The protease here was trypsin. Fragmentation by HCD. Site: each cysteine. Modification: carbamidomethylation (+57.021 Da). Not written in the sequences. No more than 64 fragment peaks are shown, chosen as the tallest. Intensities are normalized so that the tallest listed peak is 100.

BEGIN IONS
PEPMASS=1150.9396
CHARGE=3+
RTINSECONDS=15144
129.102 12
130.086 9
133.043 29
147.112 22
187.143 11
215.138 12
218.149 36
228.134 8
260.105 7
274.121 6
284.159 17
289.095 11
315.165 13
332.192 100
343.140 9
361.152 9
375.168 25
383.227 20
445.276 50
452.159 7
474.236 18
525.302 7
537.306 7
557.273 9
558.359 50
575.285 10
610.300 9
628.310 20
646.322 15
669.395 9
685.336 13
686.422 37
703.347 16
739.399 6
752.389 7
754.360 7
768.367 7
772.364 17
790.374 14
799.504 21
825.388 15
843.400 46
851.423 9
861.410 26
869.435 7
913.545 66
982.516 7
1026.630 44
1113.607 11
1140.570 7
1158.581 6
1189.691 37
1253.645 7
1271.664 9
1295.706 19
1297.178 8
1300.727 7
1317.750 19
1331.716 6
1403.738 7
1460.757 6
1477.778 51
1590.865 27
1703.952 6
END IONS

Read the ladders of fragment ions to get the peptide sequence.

The precursor's neutral mass is 3449.797 Da, given m/z 1150.9396 and charge 3+.

The y series goes from the C-terminus, and its starting value is water plus a proton (19.018):
y1 147.112: +128.094 = K
y2 218.149: +71.037 = A
y3 332.192: +114.043 = N
y4 445.276: +113.084 = L/I
y5 558.359: +113.083 = L/I
y6 686.422: +128.063 = Q
y7 799.504: +113.082 = L/I
y8 913.545: +114.041 = N
y9 1026.630: +113.085 = L/I
y10 1189.691: +163.061 = Y
y11 1317.750: +128.059 = Q
y12 1477.778: +160.028 = C(+57.02)
y13 1590.865: +113.087 = L/I
y14 1703.952: +113.087 = L/I
Whole peptide (MH+) minus the last y ion: 1746.85 = residues left unassigned

Reading from the N-terminal end, the b series starts at a proton (1.007):
b2 215.138: +214.131 = possibly L/I + T (order not shown)
b3 375.168: +160.030 = C(+57.02)
b4 474.236: +99.068 = V
b5 575.285: +101.049 = T
b6 646.322: +71.037 = A
b7 703.347: +57.025 = G
b8 790.374: +87.027 = S
b9 861.410: +71.036 = A
b(n) 1158.581: +297.171 = residues left unassigned
b(n) 1271.664: +113.083 = L/I

The complement of y 1703.952 lies 476.20 from b 1271.664: residues left unassigned

That gives (214.131 Da)CVTAGSA(297.171 Da)L(476.20 Da)LLCQYLNLQLLNAK; these steps do not settle the rest. L = Leu or Ile.

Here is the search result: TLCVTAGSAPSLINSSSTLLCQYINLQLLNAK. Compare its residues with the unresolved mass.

- TL: calculated 214.132, observed 214.131
- PSL: calculated 297.169, observed 297.171
- NSSST: calculated 476.187, observed 476.20
Calculated mass 3449.790 Da; observed 3449.797 Da.

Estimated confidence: 99%
Matched peaks: y1 (147.11) | y2 (218.15) | y3 (332.19) | y4 (445.28) | y5 (558.36) | y6 (686.42) | y7 (799.50) | y8 (913.55) | y9 (1026.63) | y10 (1189.69) | y11 (1317.75) | y12 (1477.78) | y12(2+) (739.40) | y13 (1590.87) | y14 (1703.95) | y23(2+) (1295.71) | b2 (215.14) | b3 (375.17) | b4 (474.24) | b5 (575.29) | b6 (646.32) | b7 (703.35) | b8 (790.37) | b9 (861.41) | b12 (1158.58) | b13 (1271.66) | y1-H2O (129.10) | y1-NH3 (130.09) | y3-NH3 (315.17) | y6-NH3 (669.40) | y11-NH3 (1300.73) | y12-NH3 (1460.76) | b5-H2O (557.27) | b6-H2O (628.31) | b7-H2O (685.34) | b8-H2O (772.36) | b9-H2O (843.40) | b12-H2O (1140.57) | b13-H2O (1253.65) | a2 (187.14) | int(IN) (228.13) | int(CV) (260.11) | int(LC) (274.12) | int(CQ) (289.10) | int(CVT-H2O) (343.14) | int(CVT) (361.15) | int(CQY) (452.16) | int(PSLIN) (525.30) | immonium C(cam) (133.04)